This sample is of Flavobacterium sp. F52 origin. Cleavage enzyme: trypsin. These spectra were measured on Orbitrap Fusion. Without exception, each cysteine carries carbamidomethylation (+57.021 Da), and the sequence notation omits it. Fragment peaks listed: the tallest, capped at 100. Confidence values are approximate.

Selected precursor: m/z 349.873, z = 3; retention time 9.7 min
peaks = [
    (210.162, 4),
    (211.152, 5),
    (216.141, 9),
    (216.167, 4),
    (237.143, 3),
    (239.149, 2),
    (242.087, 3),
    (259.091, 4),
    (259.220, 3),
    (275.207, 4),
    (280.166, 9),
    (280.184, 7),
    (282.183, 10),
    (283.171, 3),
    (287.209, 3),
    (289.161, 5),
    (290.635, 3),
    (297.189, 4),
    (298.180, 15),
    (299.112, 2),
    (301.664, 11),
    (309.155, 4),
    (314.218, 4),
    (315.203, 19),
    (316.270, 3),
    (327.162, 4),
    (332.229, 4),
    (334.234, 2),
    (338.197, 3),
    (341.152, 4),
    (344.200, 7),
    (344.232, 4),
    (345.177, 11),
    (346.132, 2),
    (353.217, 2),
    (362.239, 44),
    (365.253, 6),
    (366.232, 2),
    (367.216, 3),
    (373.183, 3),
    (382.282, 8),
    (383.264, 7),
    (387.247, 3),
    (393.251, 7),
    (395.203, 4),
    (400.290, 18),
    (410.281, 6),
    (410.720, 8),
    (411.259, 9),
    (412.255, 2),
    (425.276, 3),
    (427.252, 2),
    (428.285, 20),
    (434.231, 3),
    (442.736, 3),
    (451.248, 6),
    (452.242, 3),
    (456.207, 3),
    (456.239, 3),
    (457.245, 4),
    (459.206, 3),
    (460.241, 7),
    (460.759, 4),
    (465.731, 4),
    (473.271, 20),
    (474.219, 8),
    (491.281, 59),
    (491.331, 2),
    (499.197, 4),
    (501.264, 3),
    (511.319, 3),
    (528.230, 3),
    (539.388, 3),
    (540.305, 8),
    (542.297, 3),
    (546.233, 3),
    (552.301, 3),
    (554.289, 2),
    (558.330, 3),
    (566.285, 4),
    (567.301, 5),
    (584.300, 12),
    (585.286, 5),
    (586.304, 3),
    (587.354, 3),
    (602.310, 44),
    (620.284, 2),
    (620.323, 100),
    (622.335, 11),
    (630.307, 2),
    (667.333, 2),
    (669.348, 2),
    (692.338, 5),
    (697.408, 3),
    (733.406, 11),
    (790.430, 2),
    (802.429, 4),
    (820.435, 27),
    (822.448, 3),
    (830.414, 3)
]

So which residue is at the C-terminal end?
The residue is lysine (K).

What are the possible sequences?
KVSIEESKK (confidence 0.99)

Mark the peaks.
[(275.207, "y2"), (362.239, "y3"), (491.281, "y4"), (620.323, "y5"), (733.406, "y6"), (820.435, "y7"), (410.720, "y7^2+"), (315.203, "b3"), (428.285, "b4"), (451.248, "b8^2+"), (344.232, "y3-H2O"), (473.271, "y4-H2O"), (602.310, "y5-H2O"), (802.429, "y7-H2O"), (210.162, "b2-H2O"), (297.189, "b3-H2O"), (411.259, "b4-NH3"), (540.305, "b5-NH3"), (669.348, "b6-NH3"), (442.736, "b8-NH3^2+"), (287.209, "a3"), (400.290, "a4"), (344.200, "precursor-NH3^3+"), (259.091, "internal EE"), (345.177, "internal ESK"), (459.206, "internal SIEE"), (474.219, "internal EESK")]

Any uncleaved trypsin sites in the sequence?
The count is 2, after K1 and K8.

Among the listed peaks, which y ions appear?
y2, y3, y4, y5, y6 and y7.

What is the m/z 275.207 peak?
It is y2 at m/z 275.207: the last 2 residues (KK), charge 1+.

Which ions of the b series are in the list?
b3, b4 and b8.